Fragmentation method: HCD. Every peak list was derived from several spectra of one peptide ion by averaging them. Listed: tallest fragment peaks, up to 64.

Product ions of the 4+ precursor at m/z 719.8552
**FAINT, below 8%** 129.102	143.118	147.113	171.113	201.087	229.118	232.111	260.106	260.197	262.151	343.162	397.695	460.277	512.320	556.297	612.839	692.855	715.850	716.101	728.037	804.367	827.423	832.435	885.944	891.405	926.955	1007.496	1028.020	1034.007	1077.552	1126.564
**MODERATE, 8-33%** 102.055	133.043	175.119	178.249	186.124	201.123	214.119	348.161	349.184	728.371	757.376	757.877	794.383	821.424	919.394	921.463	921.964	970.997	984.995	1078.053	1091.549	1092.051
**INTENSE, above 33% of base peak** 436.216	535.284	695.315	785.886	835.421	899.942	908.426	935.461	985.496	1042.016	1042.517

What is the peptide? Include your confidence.
#1 RLLEGEEQRLC[+57.0215]EGVEAVNVC[+57.0215]VSSSR (confidence 99%)

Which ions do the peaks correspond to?
695.315 y6+, 935.461 b16++, 899.942 b15++, 1042.517 b18++ iso1, 436.216 y4+, 908.426 y8+, 785.886 b13++, 535.284 y5+, 1042.016 b18++, 985.496 b17++ iso1, 835.421 b14++, 794.383 y7+, 984.995 b17++, 201.123 internal VE-CO, 214.119 internal VN, 186.124 internal VN-CO, 102.055 immonium E, 757.877 b12++ iso1, 1092.051 b19++ iso1, 349.184 y3+, 728.371 b19+++ iso1, 757.376 b12++, 133.043 immonium C(cam), 175.119 y1+, 1091.549 b19++, 348.161 y6++, 891.405 y8-NH3+, 229.118 internal VE, 232.111 internal VC[+57.0215]-CO, 260.106 internal VC[+57.0215], 692.855 b11++, 728.037 b19+++, 1007.496 y9+, 612.839 b10++, 201.087 internal EA, 827.423 b7+, 512.320 b4+, 397.695 y7++, 926.955 b16-NH3++, 556.297 b9++, 262.151 y2+, 143.118 internal AV-CO, 171.113 internal AV

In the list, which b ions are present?
b4, b7, b9, b10, b11, b12, b13, b14, b15, b16, b17, b18 and b19.

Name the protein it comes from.
Keratin, type II cuticular Hb3 (KRT83, P78385), residues 413 to 437.